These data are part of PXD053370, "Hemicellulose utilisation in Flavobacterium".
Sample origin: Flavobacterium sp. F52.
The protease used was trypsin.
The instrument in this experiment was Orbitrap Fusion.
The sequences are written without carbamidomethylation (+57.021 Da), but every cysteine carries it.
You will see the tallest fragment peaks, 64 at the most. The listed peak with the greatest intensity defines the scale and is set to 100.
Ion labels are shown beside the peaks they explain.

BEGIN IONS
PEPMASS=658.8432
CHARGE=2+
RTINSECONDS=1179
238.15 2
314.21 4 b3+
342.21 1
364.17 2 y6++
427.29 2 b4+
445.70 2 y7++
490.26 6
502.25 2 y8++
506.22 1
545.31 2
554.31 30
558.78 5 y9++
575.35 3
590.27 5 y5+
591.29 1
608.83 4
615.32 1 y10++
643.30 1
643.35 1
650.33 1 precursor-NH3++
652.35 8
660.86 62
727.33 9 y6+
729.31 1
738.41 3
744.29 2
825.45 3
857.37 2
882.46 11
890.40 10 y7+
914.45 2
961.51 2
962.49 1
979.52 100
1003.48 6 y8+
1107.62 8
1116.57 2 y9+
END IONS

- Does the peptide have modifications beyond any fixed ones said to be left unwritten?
  No, none.

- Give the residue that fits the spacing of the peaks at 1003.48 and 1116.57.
  Subtraction gives 113.09, which matches the residue mass of leucine or isoleucine (L/I) (113.08).

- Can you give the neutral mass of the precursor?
  With 1.00728 as the proton mass, (m/z − 1.00728) × 2 = 1315.672 Da.

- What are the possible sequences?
  1) SIILYHDEAQK 0.99